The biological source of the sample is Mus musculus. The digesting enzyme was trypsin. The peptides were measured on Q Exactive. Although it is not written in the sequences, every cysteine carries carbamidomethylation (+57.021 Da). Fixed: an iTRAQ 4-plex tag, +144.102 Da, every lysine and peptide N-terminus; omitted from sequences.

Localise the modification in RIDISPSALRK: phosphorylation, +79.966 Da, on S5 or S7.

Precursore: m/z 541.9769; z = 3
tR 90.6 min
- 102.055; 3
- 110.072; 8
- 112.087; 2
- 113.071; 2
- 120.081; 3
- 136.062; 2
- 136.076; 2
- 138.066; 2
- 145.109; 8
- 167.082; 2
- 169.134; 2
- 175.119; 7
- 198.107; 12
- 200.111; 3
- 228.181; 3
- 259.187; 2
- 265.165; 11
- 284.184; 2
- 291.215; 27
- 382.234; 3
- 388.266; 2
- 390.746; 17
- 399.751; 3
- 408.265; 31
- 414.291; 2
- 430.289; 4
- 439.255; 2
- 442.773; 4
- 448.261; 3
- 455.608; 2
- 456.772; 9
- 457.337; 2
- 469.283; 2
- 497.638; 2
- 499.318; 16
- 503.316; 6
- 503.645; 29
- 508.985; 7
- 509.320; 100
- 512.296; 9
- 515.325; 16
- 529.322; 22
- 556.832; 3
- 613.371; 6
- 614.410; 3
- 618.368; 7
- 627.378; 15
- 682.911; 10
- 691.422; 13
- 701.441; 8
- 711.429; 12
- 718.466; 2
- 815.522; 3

S5 carries the modification: RIDIS(+79.97)PSALRK. y6^2 at 408.265, y5 at 718.466 and y6 at 815.522 can be explained by S5 but not by S7.

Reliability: 99%
Assignments: 291.215 is y1; 718.466 is y5; 815.522 is y6; 408.265 is y6^2; 414.291 is b2; 529.322 is b3; 265.165 is b3^2; 430.289 is y2-NH3; 614.410 is y4-NH3; 701.441 is y5-NH3; 399.751 is y6-NH3^2; 442.773 is y7-H3PO4^2; 499.318 is y8-H3PO4^2; 556.832 is y9-H3PO4^2; 613.371 is y10-H3PO4^2; 512.296 is b3-NH3; 711.429 is b5-H3PO4; 448.261 is b7-H3PO4^2; 618.368 is b10-H3PO4^2; 509.320 is parent-H3PO4^3; 112.087 is imm(R-NH3); 145.109 is tag ion